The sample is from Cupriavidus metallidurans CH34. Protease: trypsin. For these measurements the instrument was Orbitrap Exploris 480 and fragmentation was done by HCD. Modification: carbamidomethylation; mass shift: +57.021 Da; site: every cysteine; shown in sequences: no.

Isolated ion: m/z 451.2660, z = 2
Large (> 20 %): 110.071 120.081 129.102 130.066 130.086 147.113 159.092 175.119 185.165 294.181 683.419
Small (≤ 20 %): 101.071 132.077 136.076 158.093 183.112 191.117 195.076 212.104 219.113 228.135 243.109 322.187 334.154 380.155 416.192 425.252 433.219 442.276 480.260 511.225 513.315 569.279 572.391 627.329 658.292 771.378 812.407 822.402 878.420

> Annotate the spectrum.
[(120.081, "imm F"), (158.093, "y1-NH3"), (175.119, "y1"), (191.117, "a2"), (219.113, "b2"), (425.252, "y4-NH3"), (442.276, "y4"), (513.315, "y5"), (683.419, "y7")]

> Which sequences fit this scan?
{"AFGLAPGLR": 0.98}

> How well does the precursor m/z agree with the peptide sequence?
Against the calculated m/z of 451.2663, the error is -0.8 ppm.

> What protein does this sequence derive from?
Uncharacterized protein (Rmet_0454, Q1LR86), residues 68 to 76.

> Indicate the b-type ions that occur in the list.
b2.